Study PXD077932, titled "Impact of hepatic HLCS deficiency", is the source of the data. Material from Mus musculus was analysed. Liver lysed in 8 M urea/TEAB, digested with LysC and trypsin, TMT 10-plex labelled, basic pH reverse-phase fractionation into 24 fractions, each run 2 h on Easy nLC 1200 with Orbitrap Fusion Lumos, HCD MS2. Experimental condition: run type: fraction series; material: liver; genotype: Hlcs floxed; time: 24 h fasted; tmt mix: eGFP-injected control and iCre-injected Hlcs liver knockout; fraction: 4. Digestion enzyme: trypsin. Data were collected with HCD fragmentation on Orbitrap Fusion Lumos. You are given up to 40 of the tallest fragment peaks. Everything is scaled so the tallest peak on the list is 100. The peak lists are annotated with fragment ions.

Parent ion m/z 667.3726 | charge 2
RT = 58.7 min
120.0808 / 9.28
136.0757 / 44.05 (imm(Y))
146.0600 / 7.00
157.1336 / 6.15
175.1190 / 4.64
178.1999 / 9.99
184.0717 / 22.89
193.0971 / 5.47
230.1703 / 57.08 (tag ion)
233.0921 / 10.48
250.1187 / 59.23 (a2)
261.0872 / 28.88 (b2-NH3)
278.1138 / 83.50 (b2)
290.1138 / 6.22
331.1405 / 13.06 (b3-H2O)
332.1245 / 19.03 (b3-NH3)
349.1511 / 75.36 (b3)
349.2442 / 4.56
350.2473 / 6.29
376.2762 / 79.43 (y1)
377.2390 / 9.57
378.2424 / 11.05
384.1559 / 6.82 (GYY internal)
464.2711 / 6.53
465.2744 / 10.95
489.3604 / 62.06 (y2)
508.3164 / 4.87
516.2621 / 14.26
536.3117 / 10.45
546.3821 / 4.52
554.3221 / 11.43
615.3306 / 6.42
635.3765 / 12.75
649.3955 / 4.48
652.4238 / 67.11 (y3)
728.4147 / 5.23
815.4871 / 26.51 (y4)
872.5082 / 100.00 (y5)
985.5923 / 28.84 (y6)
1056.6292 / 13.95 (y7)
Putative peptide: NYAIGYYLK[+229.1629]
Posterior probability: 0.99
Modified residues: a TMT 6/10/11-plex tag on K9
Elemental formula: C62[13C]4H97N12[15N]O16
Explained intensity: 79%
Bond coverage: 7 of 8
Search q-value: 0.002
Protein: Glutaminase liver isoform, mitochondrial (Gls2, Q571F8)
Residues: 321-329
Taxon: Mus musculus
Measured neutral mass: 1332.731 Da
Stretches of unproven order: N1-Y2